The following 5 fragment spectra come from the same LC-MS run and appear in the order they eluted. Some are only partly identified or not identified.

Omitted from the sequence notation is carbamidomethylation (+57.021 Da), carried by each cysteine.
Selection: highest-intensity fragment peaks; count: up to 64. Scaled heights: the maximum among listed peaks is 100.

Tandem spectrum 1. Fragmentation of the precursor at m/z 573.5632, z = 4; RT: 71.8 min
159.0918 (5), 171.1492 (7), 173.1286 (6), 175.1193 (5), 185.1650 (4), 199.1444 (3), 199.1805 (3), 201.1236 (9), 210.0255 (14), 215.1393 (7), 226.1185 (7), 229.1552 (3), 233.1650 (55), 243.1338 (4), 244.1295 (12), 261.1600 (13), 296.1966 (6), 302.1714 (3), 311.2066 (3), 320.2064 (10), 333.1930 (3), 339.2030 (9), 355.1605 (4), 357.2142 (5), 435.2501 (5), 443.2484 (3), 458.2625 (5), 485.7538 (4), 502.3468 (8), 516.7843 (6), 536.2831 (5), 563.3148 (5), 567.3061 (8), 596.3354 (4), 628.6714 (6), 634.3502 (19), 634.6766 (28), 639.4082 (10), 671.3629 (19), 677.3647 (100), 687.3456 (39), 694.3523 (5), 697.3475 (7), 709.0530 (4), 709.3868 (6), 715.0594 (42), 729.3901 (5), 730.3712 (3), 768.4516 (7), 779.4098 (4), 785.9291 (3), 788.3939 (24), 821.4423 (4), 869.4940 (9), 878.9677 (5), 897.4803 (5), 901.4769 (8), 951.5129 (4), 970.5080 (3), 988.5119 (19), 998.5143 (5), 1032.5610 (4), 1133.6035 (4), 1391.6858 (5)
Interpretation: FLENVIRDAVTYTEHAKRK selected as M+1 - 0.80; FLEN(+0.98)VIRDAVTYTEHAKRK - 0.05
The extra dalton could be deamidation or an isotope peak.
From protein: Histone H4 (H4C1, P62805)
Location: 62-80
Peak annotations (best match):
159.0918 5 ?
171.1492 7 ?
173.1286 6 int(VT-CO)
175.1193 5 ?
185.1650 4 ?
199.1444 3 ?
199.1805 3 ?
201.1236 9 int(VT)
210.0255 14 ?
215.1393 7 int(LE-CO)
226.1185 7 ?
229.1552 3 ?
233.1650 55 a2
243.1338 4 int(LE)
244.1295 12 ?
261.1600 13 b2
296.1966 6 ?
302.1714 3 ?
311.2066 3 ?
320.2064 10 y5²⁺
333.1930 3 ?
339.2030 9 ?
355.1605 4 ?
357.2142 5 ?
435.2501 5 y7²⁺
443.2484 3 ?
458.2625 5 ?
485.7538 4 b8-NH3²⁺
502.3468 8 y4
516.7843 6 y8²⁺
536.2831 5 ?
563.3148 5 y14³⁺
567.3061 8 y9²⁺
596.3354 4 y15³⁺
628.6714 6 ?
634.3502 19 y16³⁺
634.6766 28 ?
639.4082 10 y5
671.3629 19 ?
677.3647 100 y17³⁺
687.3456 39 ?
694.3523 5 ?
697.3475 7 ?
709.0530 4 ?
709.3868 6 ?
715.0594 42 y18³⁺
729.3901 5 ?
730.3712 3 ?
768.4516 7 y6
779.4098 4 y13-NH3²⁺
785.9291 3 ?
788.3939 24 ?
821.4423 4 ?
869.4940 9 y7
878.9677 5 ?
897.4803 5 ?
901.4769 8 ?
951.5129 4 ?
970.5080 3 b8-NH3
988.5119 19 ?
998.5143 5 ?
1032.5610 4 y8
1133.6035 4 y9
1391.6858 5 ?

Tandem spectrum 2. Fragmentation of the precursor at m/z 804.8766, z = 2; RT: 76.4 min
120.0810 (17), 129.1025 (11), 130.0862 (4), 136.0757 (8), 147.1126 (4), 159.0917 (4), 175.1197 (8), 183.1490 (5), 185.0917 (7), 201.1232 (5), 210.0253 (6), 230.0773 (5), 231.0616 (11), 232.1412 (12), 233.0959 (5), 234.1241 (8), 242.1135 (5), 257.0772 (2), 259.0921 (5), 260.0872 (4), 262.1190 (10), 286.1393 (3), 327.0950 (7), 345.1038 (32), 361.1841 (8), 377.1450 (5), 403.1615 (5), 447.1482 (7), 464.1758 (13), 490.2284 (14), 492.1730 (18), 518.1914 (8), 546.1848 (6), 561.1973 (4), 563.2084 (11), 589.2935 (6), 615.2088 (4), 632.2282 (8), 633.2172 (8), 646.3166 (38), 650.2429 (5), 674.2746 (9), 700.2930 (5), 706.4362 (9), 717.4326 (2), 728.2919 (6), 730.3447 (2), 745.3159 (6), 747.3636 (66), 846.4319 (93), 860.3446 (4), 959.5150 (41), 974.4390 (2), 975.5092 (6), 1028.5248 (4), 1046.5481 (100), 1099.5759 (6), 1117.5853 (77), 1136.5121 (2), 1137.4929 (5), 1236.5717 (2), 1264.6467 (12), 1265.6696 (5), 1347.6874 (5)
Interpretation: DDNFASIVTGVEQ(+0.98)GR - 0.99
Precursor mass error: -2.5 ppm
Bond coverage: 13 of 14
From protein: Potassium-transporting ATPase alpha chain 1 (ATP4A, P20648)
Location: 763-777
Residues the ladder does not order: none
Peak annotations:
120.0810 17 imm. F
129.1025 11 ?
130.0862 4 ?
136.0757 8 ?
147.1126 4 ?
159.0917 4 ?
175.1197 8 y1
183.1490 5 ?
185.0917 7 ?
201.1232 5 int(SI)
210.0253 6 ?
230.0773 5 int(DN)
231.0616 11 b2
232.1412 12 y2
233.0959 5 ?
234.1241 8 int(NF-CO)
242.1135 5 ?
257.0772 2 ?
259.0921 5 int(EQ(+0.98))
260.0872 4 ?
262.1190 10 int(NF)
286.1393 3 int(GVE)
327.0950 7 b3-H2O
345.1038 32 b3
361.1841 8 y3
377.1450 5 int(DNF)
403.1615 5 ?
447.1482 7 ?
464.1758 13 a4
490.2284 14 y4
492.1730 18 b4
518.1914 8 ?
546.1848 6 b5-NH3
561.1973 4 ?
563.2084 11 b5
589.2935 6 y5
615.2088 4 ?
632.2282 8 b6-H2O
633.2172 8 b6-NH3
646.3166 38 y6
650.2429 5 b6
674.2746 9 ?
700.2930 5 ?
706.4362 9 ?
717.4326 2 ?
728.2919 6 ?
730.3447 2 ?
745.3159 6 b7-H2O
747.3636 66 y7
846.4319 93 y8
860.3446 4 ?
959.5150 41 y9
974.4390 2 ?
975.5092 6 ?
1028.5248 4 ?
1046.5481 100 y10
1099.5759 6 y11-H2O
1117.5853 77 y11
1136.5121 2 ?
1137.4929 5 ?
1236.5717 2 ?
1264.6467 12 y12
1265.6696 5 ?
1347.6874 5 ?

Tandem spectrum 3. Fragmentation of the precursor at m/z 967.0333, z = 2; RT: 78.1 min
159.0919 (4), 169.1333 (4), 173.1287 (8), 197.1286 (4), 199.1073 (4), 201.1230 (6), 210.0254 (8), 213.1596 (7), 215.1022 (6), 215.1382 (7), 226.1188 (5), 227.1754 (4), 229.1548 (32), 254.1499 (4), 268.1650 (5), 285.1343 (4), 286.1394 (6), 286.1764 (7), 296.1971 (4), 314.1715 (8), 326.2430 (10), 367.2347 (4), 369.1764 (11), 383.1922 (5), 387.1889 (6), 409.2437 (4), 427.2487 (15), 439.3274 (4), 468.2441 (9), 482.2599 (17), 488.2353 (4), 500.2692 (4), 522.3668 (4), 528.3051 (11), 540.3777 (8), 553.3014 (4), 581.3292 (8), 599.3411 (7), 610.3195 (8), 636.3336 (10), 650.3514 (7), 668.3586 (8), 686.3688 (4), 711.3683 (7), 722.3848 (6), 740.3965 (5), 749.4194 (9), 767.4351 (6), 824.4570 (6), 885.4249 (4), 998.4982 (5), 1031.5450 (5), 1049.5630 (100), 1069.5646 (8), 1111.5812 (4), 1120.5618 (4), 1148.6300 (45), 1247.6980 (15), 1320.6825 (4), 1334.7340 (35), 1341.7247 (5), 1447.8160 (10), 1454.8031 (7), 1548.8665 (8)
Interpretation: VDVATLSVVPQLTGGSVYK - 0.99
Precursor mass error: -2.5 ppm
Bond coverage: 13 of 18
From protein: Protein transport protein Sec24C (SEC24C, P53992)
Location: 704-722
Residues the ladder does not order: V1-D2, P10-Q11, G15-S16, V17-K19
Peak annotations:
159.0919 4 ?
169.1333 4 int(VP-CO)
173.1287 8 int(LS-CO)
197.1286 4 int(VP)
199.1073 4 ?
201.1230 6 int(LS)
210.0254 8 ?
213.1596 7 ?
215.1022 6 b2
215.1382 7 int(TL)
226.1188 5 int(PQ)
227.1754 4 ?
229.1548 32 ?
254.1499 4 ?
268.1650 5 ?
285.1343 4 ?
286.1394 6 int(DVA)
286.1764 7 a3
296.1971 4 int(VVP)
314.1715 8 b3
326.2430 10 ?
367.2347 4 ?
369.1764 11 ?
383.1922 5 ?
387.1889 6 int(DVAT)
409.2437 4 y3
427.2487 15 ?
439.3274 4 ?
468.2441 9 b5-H2O
482.2599 17 ?
488.2353 4 ?
500.2692 4 ?
522.3668 4 ?
528.3051 11 ?
540.3777 8 ?
553.3014 4 y5
581.3292 8 b6-H2O
599.3411 7 b6
610.3195 8 y6
636.3336 10 ?
650.3514 7 ?
668.3586 8 b7-H2O
686.3688 4 b7
711.3683 7 y7
722.3848 6 ?
740.3965 5 ?
749.4194 9 ?
767.4351 6 b8-H2O
824.4570 6 y8
885.4249 4 ?
998.4982 5 ?
1031.5450 5 y10-H2O
1049.5630 100 y10
1069.5646 8 ?
1111.5812 4 ?
1120.5618 4 ?
1148.6300 45 y11
1247.6980 15 y12
1320.6825 4 ?
1334.7340 35 y13
1341.7247 5 ?
1447.8160 10 y14
1454.8031 7 ?
1548.8665 8 y15

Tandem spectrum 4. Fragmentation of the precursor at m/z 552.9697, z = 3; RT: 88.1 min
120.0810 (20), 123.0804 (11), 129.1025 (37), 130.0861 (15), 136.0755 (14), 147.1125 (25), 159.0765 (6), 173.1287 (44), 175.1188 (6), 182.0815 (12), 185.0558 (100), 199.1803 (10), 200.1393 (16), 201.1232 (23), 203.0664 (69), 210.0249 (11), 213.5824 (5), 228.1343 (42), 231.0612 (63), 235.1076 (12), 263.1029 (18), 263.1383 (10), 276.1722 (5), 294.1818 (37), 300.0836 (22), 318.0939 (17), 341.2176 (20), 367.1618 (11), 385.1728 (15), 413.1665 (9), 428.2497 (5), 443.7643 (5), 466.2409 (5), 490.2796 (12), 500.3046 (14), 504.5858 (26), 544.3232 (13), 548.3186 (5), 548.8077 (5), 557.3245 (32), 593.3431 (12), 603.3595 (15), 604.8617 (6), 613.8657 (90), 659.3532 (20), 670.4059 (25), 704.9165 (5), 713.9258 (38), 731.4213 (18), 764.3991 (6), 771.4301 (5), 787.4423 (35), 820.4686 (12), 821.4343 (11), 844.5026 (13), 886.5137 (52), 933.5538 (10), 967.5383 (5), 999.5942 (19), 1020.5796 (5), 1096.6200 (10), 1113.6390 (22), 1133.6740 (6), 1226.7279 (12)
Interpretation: DDSILNIVKDHIFK - 0.99
Precursor mass error: -0.6 ppm
Bond coverage: 12 of 13
From protein: Cytokine receptor-like factor 3 (CRLF3, Q8IUI8)
Location: 160-173
Residues the ladder does not order: H11-I12
Peak annotations:
120.0810 20 imm. F
123.0804 11 ?
129.1025 37 y1-H2O
130.0861 15 y1-NH3
136.0755 14 ?
147.1125 25 y1
159.0765 6 ?
173.1287 44 int(SI-CO)
175.1188 6 ?
182.0815 12 ?
185.0558 100 ?
199.1803 10 ?
200.1393 16 int(LN-CO)
201.1232 23 int(SI)
203.0664 69 a2
210.0249 11 ?
213.5824 5 ?
228.1343 42 int(LN)
231.0612 63 b2
235.1076 12 ?
263.1029 18 ?
263.1383 10 ?
276.1722 5 y2-H2O
294.1818 37 y2
300.0836 22 b3-H2O
318.0939 17 b3
341.2176 20 int(ILN)
367.1618 11 ?
385.1728 15 ?
413.1665 9 b4-H2O
428.2497 5 int(SILN)
443.7643 5 y7²⁺
466.2409 5 ?
490.2796 12 ?
500.3046 14 y8²⁺
504.5858 26 ?
544.3232 13 y4
548.3186 5 y9-H2O²⁺
548.8077 5 y9-NH3²⁺
557.3245 32 y9²⁺
593.3431 12 ?
603.3595 15 ?
604.8617 6 y10-H2O²⁺
613.8657 90 y10²⁺
659.3532 20 y5
670.4059 25 y11²⁺
704.9165 5 y12-H2O²⁺
713.9258 38 y12²⁺
731.4213 18 ?
764.3991 6 ?
771.4301 5 y13²⁺
787.4423 35 y6
820.4686 12 ?
821.4343 11 ?
844.5026 13 ?
886.5137 52 y7
933.5538 10 ?
967.5383 5 ?
999.5942 19 y8
1020.5796 5 ?
1096.6200 10 y9-NH3
1113.6390 22 y9
1133.6740 6 ?
1226.7279 12 y10

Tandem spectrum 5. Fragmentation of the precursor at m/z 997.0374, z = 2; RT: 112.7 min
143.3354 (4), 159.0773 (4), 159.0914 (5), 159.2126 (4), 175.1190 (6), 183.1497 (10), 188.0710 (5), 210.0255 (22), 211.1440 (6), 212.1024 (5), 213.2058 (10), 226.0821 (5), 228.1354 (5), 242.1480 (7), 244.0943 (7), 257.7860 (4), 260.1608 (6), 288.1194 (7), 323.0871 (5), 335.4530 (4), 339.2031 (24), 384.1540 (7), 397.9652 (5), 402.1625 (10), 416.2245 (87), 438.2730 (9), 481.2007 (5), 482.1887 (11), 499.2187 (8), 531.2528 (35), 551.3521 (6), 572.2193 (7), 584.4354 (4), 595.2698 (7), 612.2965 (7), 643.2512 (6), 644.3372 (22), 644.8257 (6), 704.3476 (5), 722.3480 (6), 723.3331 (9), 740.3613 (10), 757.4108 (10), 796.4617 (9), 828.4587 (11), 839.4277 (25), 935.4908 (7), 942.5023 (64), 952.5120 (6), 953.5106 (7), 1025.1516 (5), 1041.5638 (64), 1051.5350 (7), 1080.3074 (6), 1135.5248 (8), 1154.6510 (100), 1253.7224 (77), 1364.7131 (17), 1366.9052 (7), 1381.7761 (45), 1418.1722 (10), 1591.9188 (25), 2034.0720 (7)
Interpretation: TGENPLQVLVNAIIN(+0.98)SGPR - 0.99
Precursor mass error: -1.9 ppm
Bond coverage: 14 of 18
From protein: Small ribosomal subunit protein uS7 (RPS5, P46782)
Location: 104-122
Residues the ladder does not order: T1-G2, A12-I13, S16-P18
Peak annotations:
143.3354 4 ?
159.0773 4 b2
159.0914 5 ?
159.2126 4 ?
175.1190 6 y1
183.1497 10 int(PL-CO)
188.0710 5 ?
210.0255 22 ?
211.1440 6 int(PL)
212.1024 5 int(NP)
213.2058 10 ?
226.0821 5 int(EN-H2O)
228.1354 5 int(QV)
242.1480 7 int(LQ)
244.0943 7 int(EN)
257.7860 4 ?
260.1608 6 ?
288.1194 7 b3
323.0871 5 ?
335.4530 4 ?
339.2031 24 int(PLQ)
384.1540 7 b4-H2O
397.9652 5 ?
402.1625 10 b4
416.2245 87 y4
438.2730 9 int(PLQV)
481.2007 5 b5-H2O
482.1887 11 b5-NH3
499.2187 8 b5
531.2528 35 y5
551.3521 6 int(PLQVL)
572.2193 7 ?
584.4354 4 ?
595.2698 7 b6-NH3
612.2965 7 b6
643.2512 6 ?
644.3372 22 y6
644.8257 6 ?
704.3476 5 ?
722.3480 6 b7-H2O
723.3331 9 b7-NH3
740.3613 10 b7
757.4108 10 ?
796.4617 9 y15²⁺
828.4587 11 y8
839.4277 25 b8
935.4908 7 b9-NH3
942.5023 64 y9
952.5120 6 b9
953.5106 7 b9 13C
1025.1516 5 ?
1041.5638 64 y10
1051.5350 7 ?
1080.3074 6 ?
1135.5248 8 ?
1154.6510 100 y11
1253.7224 77 y12
1364.7131 17 ?
1366.9052 7 ?
1381.7761 45 y13
1418.1722 10 ?
1591.9188 25 y15
2034.0720 7 ?

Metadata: The specimen is from Homo sapiens. Frozen tissue, N-glycan release, ethanol protein precipitation; urea denaturation, DTT/IAA, Lys-C/trypsin digestion, C18 desalting; nanoAcquity UHPLC with Q Exactive Plus, data-dependent acquisition (top 15), label-free, technical triplicates. Sample conditions: material: lung tissue; clinical group: lung adenocarcinoma tumor; method: nanoLC-MS/MS, Q Exactive Plus, data-dependent, label-free. Fragmentation technique: HCD.